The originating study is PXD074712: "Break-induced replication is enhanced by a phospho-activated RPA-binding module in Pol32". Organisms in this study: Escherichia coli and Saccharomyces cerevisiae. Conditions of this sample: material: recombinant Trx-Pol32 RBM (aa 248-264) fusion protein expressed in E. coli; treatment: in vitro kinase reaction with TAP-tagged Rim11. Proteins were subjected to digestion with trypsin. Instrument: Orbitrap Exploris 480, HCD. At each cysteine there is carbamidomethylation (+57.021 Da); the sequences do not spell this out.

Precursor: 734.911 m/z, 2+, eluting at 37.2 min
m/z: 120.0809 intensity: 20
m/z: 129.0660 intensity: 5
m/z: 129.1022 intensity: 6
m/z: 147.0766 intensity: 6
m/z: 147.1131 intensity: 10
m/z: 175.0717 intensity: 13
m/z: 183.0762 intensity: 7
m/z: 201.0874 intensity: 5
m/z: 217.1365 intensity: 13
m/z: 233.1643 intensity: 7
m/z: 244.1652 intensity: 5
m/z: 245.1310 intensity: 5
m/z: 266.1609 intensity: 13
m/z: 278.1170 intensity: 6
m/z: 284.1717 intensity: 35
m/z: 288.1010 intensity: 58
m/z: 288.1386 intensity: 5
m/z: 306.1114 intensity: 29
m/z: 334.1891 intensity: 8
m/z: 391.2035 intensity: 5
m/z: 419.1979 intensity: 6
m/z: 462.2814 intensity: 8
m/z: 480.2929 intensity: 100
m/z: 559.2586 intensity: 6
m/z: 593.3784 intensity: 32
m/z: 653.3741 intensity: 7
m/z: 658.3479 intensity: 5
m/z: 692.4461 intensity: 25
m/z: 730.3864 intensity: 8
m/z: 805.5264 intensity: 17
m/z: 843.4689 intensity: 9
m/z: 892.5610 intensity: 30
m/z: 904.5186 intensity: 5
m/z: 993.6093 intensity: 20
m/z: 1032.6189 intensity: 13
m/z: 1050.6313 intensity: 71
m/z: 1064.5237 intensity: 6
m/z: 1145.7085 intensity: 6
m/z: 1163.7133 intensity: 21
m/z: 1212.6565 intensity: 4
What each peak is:
| m/z | ion |
|---|---|
| 480.29 | y4 |
| 1050.63 | y10 |
| 288.10 | b3-H2O |
| 284.17 | y2 |
| 593.38 | y5 |
| 892.56 | y8 |
| 306.11 | b3 |
| 692.45 | y6 |
| 1163.71 | y11 |
| 993.61 | y9 |
| 805.53 | y7 |
| 1032.62 | y10-H2O |
| 217.14 | internal-ML-CO |
| 266.16 | y2-H2O |
| 175.07 | b2 |
| 147.11 | y1 |
| 462.28 | y4-H2O |
| 334.19 | internal-PVH |
| 419.20 | b4 |
| 559.26 | b6-H2O |
| 129.10 | y1-H2O |
| 147.08 | a2 |
| 278.12 | a3 |
| 1145.71 | y11-H2O |
| 245.13 | internal-ML |
| 391.20 | a4 |
ID: SSMLGTSLVLPVHK (confidence 0.99)
Intensity explained: 85% | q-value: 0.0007 | Protein match: UPF0047 protein YjbQ (yjbQ, P0AF49) | Species: Escherichia coli | Neutral mass: 1467.807 Da